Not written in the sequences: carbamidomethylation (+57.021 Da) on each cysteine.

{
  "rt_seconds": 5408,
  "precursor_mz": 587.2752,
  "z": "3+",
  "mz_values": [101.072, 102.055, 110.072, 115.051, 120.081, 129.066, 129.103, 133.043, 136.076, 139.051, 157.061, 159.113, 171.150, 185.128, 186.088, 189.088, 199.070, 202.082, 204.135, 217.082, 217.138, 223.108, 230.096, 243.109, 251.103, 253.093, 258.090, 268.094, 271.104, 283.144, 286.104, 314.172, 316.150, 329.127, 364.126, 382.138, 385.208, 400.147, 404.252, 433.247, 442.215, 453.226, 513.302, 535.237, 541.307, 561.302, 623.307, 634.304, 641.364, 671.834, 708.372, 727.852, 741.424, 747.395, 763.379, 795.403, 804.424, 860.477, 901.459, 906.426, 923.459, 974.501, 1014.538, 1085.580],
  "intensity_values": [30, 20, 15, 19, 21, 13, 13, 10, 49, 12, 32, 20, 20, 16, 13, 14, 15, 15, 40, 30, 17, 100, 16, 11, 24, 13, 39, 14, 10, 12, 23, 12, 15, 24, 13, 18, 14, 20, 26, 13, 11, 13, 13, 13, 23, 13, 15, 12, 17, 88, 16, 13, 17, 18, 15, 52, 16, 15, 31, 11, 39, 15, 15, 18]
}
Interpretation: GGSSEPCALCSLHSIGK
P(correct): 0.99
Other contenders: none in contention
Chemical formula: C71H118N22O26S2; Monoisotopic mass: 1758.8029 Da; Error: +0.5 ppm; Matched intensity: 34%; Bonds covered: 12 of 16; Source protein: Macrophage migration inhibitory factor (MIF, P14174); Measured neutral mass: 1758.804 Da; Order not fixed by the main ion series: S4-E5, S11-L12, G16-K17
Annotated peaks:
102.055 imm E
110.072 imm H
115.051 b2
129.103 y1-H2O
133.043 imm C(cam)
159.113 y3^2
202.082 b3
204.135 y2
271.104 b4-H2O
329.127 int. PCA
400.147 b5-H2O
404.252 y4
442.215 int. PCAL
541.307 y5
623.307 y11^2
671.834 y12^2
727.852 y13-NH3^2
741.424 y7
901.459 y8
1014.538 y9
1085.580 y10

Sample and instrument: The analysed material came from Homo sapiens. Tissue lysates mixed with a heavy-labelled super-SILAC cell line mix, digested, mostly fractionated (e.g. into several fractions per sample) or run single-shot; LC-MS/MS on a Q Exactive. Ion dissociation was performed by HCD.